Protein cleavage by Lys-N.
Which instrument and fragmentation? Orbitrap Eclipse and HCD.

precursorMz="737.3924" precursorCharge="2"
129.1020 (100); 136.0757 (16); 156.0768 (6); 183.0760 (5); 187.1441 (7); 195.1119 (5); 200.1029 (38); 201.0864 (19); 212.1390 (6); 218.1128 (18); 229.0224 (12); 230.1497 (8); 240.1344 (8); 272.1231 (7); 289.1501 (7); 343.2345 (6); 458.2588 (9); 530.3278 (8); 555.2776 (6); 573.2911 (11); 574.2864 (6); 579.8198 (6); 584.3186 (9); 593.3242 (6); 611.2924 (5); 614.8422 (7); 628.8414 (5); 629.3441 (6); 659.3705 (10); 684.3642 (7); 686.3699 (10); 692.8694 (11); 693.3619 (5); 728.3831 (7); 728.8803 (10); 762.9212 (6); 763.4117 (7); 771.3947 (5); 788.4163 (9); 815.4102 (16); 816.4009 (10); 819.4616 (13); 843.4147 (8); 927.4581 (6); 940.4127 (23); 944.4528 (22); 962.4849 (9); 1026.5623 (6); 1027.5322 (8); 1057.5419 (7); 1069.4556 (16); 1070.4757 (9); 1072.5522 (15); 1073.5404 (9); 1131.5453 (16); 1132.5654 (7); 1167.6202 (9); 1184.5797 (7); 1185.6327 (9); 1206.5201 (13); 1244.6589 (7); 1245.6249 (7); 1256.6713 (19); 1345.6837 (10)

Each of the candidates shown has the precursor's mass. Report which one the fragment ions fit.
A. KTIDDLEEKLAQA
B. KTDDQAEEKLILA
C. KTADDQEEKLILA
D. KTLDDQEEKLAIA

KTIDDLEEKLAQA, labeled A. Matches among the b and y ions: 20 for A, 4 for B, 4 for C and 8 for D.

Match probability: 99%
Peak labels:
mz,ion
218.1128,y2
289.1501,y3
530.3278,y5
659.3705,y6
788.4163,y7
1131.5453,y10
1345.6837,y12
230.1497,b2
343.2345,b3
458.2588,b4
573.2911,b5
686.3699,b6
815.4102,b7
944.4528,b8
1072.5522,b9
1185.6327,b10
593.3242,b10++
1256.6713,b11
628.8414,b11++
692.8694,b12++
200.1029,y2-H2O
201.0864,y2-NH3
272.1231,y3-NH3
771.3947,y7-NH3
212.1390,b2-H2O
555.2776,b5-H2O
1167.6202,b10-H2O
584.3186,b10-H2O++
684.3642,b12-NH3++
728.3831,parent-H2O++
728.8803,parent-NH3++
629.3441,b11++ iso1
Likely interfering peptide: KEIRTQYEAMASSNMHEAEEWYRS (4+), giving y4 611.2924, y7 940.4127, y8 1069.4556, y9 1206.5201